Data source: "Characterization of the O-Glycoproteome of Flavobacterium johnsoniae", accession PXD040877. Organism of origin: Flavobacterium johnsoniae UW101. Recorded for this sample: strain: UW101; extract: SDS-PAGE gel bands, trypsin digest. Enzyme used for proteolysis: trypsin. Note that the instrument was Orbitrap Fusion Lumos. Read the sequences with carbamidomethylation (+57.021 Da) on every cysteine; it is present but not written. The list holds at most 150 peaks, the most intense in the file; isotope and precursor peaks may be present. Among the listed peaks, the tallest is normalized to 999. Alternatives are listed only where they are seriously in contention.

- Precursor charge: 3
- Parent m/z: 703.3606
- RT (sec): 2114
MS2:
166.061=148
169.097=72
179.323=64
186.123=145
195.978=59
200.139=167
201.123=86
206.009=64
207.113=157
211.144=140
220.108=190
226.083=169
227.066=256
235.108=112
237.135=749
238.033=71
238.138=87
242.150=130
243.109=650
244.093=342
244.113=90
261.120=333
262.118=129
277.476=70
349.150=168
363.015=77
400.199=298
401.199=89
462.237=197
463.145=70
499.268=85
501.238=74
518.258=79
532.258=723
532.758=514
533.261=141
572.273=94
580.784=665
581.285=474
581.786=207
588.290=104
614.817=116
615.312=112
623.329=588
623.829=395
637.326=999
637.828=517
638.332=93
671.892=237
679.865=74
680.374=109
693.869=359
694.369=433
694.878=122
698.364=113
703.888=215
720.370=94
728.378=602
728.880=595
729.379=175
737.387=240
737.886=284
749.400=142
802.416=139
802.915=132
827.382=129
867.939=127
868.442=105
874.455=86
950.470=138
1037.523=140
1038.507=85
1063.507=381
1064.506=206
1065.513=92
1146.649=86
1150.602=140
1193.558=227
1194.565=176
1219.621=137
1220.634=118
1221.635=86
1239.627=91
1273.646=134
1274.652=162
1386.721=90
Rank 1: VHYVQAHNNPLISFNIQN
Confidence: 0.98
Lower-ranked matches: none
Modifications: none; Molecular formula: C95H142N28O27; Precursor error: +0.0 ppm; Intensity explained: 67%; Cleavages seen: 11 of 17; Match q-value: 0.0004; From protein: Secretion system C-terminal sorting domain-containing protein (Fjoh_1188, A5FKP5); Organism: Flavobacterium johnsoniae; Residues whose order the peaks leave open: V1-H2, Q5-A6, H7-N9, F14-N15, Q17-N18
Explained peaks:
m/z 261.120: y2+
m/z 237.135: b2+
m/z 400.199: b3+
m/z 499.268: b4+
m/z 698.364: b6+
m/z 1063.507: b9+
m/z 532.258: b9++
m/z 580.784: b10++
m/z 1273.646: b11+
m/z 637.326: b11++
m/z 1386.721: b12+
m/z 693.869: b12++
m/z 737.387: b13++
m/z 867.939: b15++
m/z 243.109: y2-H2O+
m/z 244.093: y2-NH3+
m/z 572.273: b10-NH3++
m/z 728.378: b13-H2O++
m/z 201.123: int. IS
m/z 207.113: int. SF-CO
m/z 211.144: int. PL
m/z 235.108: int. SF
m/z 242.150: int. IQ
m/z 262.118: int. FN
m/z 349.150: int. SFN
m/z 462.237: int. YVQA
m/z 238.138: b2+ 13C
m/z 244.113: y2-H2O+ 13C
m/z 401.199: b3+ 13C
m/z 532.758: b9++ 13C
m/z 533.261: b9++ 13C2
m/z 581.285: b10++ 13C
m/z 581.786: b10++ 13C2
m/z 637.828: b11++ 13C
m/z 638.332: b11++ 13C2
m/z 694.369: b12++ 13C
m/z 728.880: b13-H2O++ 13C
m/z 729.379: b13-H2O++ 13C2
m/z 737.886: b13++ 13C
m/z 868.442: b15++ 13C
m/z 1064.506: b9+ 13C
m/z 1065.513: b9+ 13C2
m/z 1274.652: b11+ 13C